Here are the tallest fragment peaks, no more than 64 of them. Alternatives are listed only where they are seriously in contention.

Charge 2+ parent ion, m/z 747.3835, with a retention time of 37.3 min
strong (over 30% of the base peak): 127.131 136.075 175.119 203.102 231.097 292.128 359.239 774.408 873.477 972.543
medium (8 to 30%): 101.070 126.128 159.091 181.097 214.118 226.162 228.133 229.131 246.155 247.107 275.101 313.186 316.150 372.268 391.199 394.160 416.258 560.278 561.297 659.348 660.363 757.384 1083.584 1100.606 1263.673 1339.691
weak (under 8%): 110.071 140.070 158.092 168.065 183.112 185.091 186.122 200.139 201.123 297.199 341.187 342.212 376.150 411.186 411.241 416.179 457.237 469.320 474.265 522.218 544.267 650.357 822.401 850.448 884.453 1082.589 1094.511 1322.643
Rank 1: TEYQVVNVSDLAR
Reliability: 0.99
Not ruled out: none
Modifications: none; Elemental formula: C64H104N18O23; Calculated mass: 1492.7522 Da; Precursor error: +0.2 ppm; Intensity explained: 72%; Backbone bonds with an ion: 11 of 12; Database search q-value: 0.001; Protein: Large ribosomal subunit protein uL15 (rplO, A0AA45R290); Order not fixed by the main ion series: T1-E2
Peak labels:
imm. Q	101.070
imm. Y	136.075
y(1)-NH3	158.092
y(1)	175.119
int(VN-CO)	186.122
int(QV-CO)	200.139
a(2)	203.102
int(VN)	214.118
int(QV)	228.133
y(2)-NH3	229.131
b(2)	231.097
y(2)	246.155
int(YQ)	292.128
int(VVN)	313.186
int(SDL)	316.150
y(3)-NH3	342.212
y(3)	359.239
b(3)-H2O	376.150
int(YQV)	391.199
b(3)	394.160
int(NVSD)	416.179
y(4)-NH3	457.237
y(4)	474.265
b(4)	522.218
y(5)-NH3	544.267
y(5)	561.297
y(6)	660.363
y(7)-NH3	757.384
y(7)	774.408
y(8)	873.477
y(9)	972.543
y(10)-H2O	1082.589
y(10)-NH3	1083.584
y(10)	1100.606
y(11)	1263.673

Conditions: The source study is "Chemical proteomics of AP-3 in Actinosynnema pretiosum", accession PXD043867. The sample material stems from Actinosynnema pretiosum. The sample: strain: ATCC 31280; material: mycelium cell lysate; genotype: wild type; extract: photoaffinity probe pull-down, streptavidin enrichment; tmt mix: dead-YNE control probe (126) and QG-YNE AP-3 probe (127). Digestion was done with trypsin. Spectra were acquired by HCD fragmentation; the instrument was Orbitrap Fusion Lumos.